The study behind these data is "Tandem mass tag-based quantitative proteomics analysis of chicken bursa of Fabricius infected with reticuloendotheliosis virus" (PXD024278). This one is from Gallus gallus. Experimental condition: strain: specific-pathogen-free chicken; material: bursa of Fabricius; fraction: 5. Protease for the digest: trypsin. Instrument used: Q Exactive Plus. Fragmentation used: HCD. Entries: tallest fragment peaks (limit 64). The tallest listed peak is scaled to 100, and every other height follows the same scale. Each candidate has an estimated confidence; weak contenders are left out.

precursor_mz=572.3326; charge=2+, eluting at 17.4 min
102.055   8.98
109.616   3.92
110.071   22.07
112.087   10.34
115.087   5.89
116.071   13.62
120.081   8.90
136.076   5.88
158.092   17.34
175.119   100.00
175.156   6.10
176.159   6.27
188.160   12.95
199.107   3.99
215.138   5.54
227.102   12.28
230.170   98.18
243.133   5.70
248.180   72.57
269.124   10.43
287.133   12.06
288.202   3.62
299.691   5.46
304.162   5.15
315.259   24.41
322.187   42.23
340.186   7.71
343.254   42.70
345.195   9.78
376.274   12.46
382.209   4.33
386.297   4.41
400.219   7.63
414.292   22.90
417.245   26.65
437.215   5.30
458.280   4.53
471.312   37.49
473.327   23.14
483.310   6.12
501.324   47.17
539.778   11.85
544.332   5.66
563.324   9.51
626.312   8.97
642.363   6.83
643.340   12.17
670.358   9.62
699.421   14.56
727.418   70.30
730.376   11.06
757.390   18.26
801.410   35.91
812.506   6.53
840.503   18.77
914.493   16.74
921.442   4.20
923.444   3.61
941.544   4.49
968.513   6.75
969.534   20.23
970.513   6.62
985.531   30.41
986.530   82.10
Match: [+229.1629]-LASPELER
How sure: confident, 99%
Formula: C47[13C]4H87N12[15N]O16
Theoretical neutral mass: 1142.6498 Da
Precursor mass error: +0.7 ppm
Explained intensity: 57%
Cleavages seen: 6 of 7
From protein: Transcription factor Jun (JUN, P18870)
Location: 71-78
Species: Gallus gallus
Fragment annotation: {"175.119": "y1+", "304.162": "y2+", "417.245": "y3+", "643.340": "y5+", "730.376": "y6+", "801.410": "y7+", "343.254": "b1+", "414.292": "b2+", "501.324": "b3+", "727.418": "b5+", "840.503": "b6+", "158.092": "y1-NH3+", "287.133": "y2-NH3+", "400.219": "y3-NH3+", "626.312": "y5-NH3+", "483.310": "b3-H2O+", "315.259": "a1+", "386.297": "a2+", "473.327": "a3+", "699.421": "a5+", "812.506": "a6+", "563.324": "parent-H2O++", "199.107": "int(PE-CO)", "215.138": "int(EL-CO)", "227.102": "int(PE)", "243.133": "int(EL)", "340.186": "int(PEL)", "102.055": "immonium E", "112.087": "immonium R-NH3", "230.170": "intact tag"}